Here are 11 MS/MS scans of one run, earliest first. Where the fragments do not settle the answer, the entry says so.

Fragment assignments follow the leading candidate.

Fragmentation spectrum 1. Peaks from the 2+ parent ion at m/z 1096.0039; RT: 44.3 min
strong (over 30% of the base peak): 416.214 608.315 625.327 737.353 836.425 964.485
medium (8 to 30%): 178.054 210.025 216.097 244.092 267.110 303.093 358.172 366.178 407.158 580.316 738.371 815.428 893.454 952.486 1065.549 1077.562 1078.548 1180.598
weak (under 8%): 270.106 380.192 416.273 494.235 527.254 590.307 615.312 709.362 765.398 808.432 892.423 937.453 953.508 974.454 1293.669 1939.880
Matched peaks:
y4 416.214
y6 615.312
y8 815.428
y9 952.486
y10 1065.549
y11 1180.598
y12 1293.669
y17++ 892.423
b2 244.092
b3 407.158
y5-NH3 527.254
a2 216.097
PGD internal 270.106
DLH internal 366.178
Putative peptide: NEYSNDSSIDLHTVAQPGDK picked at isotope +1 [good, 85%]

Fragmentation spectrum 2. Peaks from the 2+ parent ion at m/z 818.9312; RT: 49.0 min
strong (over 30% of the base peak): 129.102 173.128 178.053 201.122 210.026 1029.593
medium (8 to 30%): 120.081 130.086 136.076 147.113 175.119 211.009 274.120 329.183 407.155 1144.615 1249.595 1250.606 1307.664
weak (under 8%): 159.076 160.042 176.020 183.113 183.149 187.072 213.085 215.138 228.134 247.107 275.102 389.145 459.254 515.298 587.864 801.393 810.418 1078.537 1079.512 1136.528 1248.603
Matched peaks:
y1 147.113
y10 1029.593
y10++ 515.298
y11 1144.615
y12 1307.664
b2 201.122
b3 329.183
y1-H2O 129.102
y1-NH3 130.086
b2-H2O 183.113
a2 173.128
QYD internal 407.155
immonium Y 136.076
Putative peptide: SIQYDPADAISTVKK picked at isotope +1 [good, 85%]

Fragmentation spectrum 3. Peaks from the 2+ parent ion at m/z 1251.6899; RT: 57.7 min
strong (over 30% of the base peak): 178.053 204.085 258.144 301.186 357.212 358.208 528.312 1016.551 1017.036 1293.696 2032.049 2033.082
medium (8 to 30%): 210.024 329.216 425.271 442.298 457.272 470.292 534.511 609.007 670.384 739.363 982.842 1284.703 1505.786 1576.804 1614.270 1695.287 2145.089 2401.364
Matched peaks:
y3 301.186
y4 358.208
y5 457.272
y6 528.312
y13 1293.696
y20 2032.049
y20++ 1016.551
b3 258.144
b4 357.212
b5 470.292
a4 329.216
a5 442.298
Putative peptide: SGIVLPGQAQEKPQQAEVIAVGPGK picked at isotope +1 [fair, 80%]; SGIVLPGQAQ[+0.9840]EKPQQAEVIAVGPGK [speculative, 5%]

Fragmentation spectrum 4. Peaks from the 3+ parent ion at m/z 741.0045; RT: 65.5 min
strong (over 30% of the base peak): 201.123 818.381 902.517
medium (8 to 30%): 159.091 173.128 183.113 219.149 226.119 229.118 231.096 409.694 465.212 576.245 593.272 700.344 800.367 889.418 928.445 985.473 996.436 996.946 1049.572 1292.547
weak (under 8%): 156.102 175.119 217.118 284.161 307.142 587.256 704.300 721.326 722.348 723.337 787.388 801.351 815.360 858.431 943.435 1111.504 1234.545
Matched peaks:
y2 307.142
y4 465.212
y5 593.272
y6 721.326
y7 818.381
y7++ 409.694
y8 889.418
y11 1292.547
y14++ 800.367
y18++ 996.436
b2 229.118
b8 815.360
b9 928.445
b10 985.473
y5-NH3 576.245
y6-NH3 704.300
y7-NH3 801.351
a2 201.123
PQ internal 226.119
immonium W 159.091
y18++ M+1 996.946
Putative peptide: DISGFTHGIGWC[+57.0215]APQQGTC[+57.0215]K picked at isotope +1 [firm, 99%]

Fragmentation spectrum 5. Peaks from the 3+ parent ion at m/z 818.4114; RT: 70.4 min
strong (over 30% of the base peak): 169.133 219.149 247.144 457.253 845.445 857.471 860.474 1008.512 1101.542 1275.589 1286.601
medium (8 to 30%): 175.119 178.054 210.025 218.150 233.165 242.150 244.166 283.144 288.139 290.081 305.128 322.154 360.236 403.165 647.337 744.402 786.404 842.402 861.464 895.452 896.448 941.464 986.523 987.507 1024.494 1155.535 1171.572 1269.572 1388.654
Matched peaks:
y2 218.150
y8 895.452
y9 1024.494
y10 1155.535
y11 1269.572
b6++ 322.154
b9 842.402
b10 941.464
y17-NH3++ 896.448
Putative peptide: DDKGQVAGAVLQNMETGEYQVAK picked at isotope +2 [good, 85%]

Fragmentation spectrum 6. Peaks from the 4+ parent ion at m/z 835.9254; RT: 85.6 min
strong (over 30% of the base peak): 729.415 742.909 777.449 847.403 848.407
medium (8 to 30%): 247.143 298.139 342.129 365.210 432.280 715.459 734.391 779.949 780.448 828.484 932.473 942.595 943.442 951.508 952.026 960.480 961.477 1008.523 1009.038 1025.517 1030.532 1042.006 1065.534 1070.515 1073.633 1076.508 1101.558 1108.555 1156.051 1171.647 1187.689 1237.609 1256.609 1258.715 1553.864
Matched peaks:
y6 729.415
y6++ 365.210
y7 828.484
y9 1030.532
y10 1101.558
y19++ 1025.517
b8 961.477
b9 1076.508
b18++ 1042.006
b19++ 1070.515
b23++ 1256.609
b8-H2O 943.442
PED internal 342.129
Putative peptide: EKFIEQGEDLTWAAEHVVGVASDVPEDIKK picked at isotope +1 [good, 90%]

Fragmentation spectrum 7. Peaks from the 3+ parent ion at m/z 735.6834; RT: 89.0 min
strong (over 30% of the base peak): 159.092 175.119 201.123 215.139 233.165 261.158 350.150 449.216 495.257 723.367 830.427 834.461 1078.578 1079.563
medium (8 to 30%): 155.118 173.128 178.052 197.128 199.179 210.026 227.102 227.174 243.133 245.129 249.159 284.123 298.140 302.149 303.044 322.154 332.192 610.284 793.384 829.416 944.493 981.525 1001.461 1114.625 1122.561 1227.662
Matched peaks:
y2 261.158
y3 332.192
y4 495.257
y5 610.284
y6 723.367
y8 1001.461
b10 829.416
Putative peptide: AAGGTVGDSLLEMDYLDYANK picked at isotope +2 [good, 90%]

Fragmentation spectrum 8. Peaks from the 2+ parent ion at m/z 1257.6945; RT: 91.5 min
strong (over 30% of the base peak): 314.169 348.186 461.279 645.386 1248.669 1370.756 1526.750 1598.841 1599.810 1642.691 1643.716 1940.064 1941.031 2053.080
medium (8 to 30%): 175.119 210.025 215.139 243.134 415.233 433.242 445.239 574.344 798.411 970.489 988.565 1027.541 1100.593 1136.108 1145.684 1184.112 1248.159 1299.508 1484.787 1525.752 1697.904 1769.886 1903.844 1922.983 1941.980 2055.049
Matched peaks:
y4 348.186
y5 461.279
y6 574.344
y7 645.386
y10 988.565
y13 1370.756
y14 1484.787
y15 1598.841
y16 1697.904
y19 1940.064
y21++ 1100.593
y22++ 1136.108
b2 243.134
b3 314.169
b14 1525.752
b16 1769.886
b18++ 970.489
b19 2053.080
b23++ 1184.112
b8-H2O 798.411
b18-NH3 1922.983
a2 215.139
prec-H2O++ 1248.159
prec-NH3++ 1248.669
PFVA internal 415.233
b14 M+1 1526.750
Putative peptide: EIAFLGNAVNNPERPFVAILGGSK picked at isotope +1 [good, 90%]

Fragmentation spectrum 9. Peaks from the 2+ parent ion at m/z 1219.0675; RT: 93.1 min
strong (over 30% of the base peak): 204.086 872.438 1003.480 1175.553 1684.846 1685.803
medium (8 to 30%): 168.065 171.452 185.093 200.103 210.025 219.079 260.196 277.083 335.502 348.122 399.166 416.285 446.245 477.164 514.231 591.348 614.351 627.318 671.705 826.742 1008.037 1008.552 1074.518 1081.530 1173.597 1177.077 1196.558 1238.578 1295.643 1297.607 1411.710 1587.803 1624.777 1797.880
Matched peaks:
y6 614.351
y10 872.438
y11 1003.480
y12 1074.518
y13 1173.597
y16 1587.803
y17 1684.846
b2 219.079
b3 348.122
b4 477.164
PDW internal 399.166
Putative peptide: AM[+15.9949]EEFQPDWIVAMGGGSPIDAAK picked at isotope +1 [good, 90%]

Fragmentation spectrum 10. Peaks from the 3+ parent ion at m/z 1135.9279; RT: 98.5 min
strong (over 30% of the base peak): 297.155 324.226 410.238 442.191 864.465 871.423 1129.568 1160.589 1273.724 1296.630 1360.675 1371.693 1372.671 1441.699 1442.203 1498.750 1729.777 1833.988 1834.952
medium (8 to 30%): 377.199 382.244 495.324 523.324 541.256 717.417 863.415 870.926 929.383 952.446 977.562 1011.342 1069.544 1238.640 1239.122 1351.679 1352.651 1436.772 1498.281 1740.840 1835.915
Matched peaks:
y3 377.199
y7 717.417
y9 977.562
y12 1273.724
y13 1436.772
y18 1833.988
y23++ 1239.122
y24++ 1296.630
y25++ 1360.675
y26++ 1442.203
y27++ 1498.750
y29+++ 1069.544
b4 297.155
b5 410.238
b6 523.324
y25-H2O++ 1351.679
a5 382.244
a6 495.324
PLL internal 324.226
Putative peptide: AGAPLLYQDTIQ[+0.9840]YHPTGAAYPAQIFGALVTEK [tentative, 45%]; AGAPLLYQ[+0.9840]DTIQYHPTGAAYPAQIFGALVTEK [speculative, 30%]; AGAPLLYQDTIQYHPTGAAYPAQIFGALVTEK picked at isotope +1 [speculative, 15%]

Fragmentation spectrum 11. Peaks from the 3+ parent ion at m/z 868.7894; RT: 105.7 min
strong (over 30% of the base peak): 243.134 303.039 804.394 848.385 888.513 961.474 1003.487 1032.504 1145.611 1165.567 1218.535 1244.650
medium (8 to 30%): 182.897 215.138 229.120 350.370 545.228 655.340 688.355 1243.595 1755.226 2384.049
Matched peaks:
y7 688.355
y8 848.385
y9 961.474
y10 1032.504
y11 1145.611
y12 1244.650
b2 243.134
b7 804.394
a2 215.138
Putative peptide: IEYVDLAAANDAIVIALC[+57.0215]NGEGIAK picked at isotope +1 [good, 85%]

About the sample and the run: Enzyme: trypsin. Tandem mass spectra were obtained on Q Exactive HF.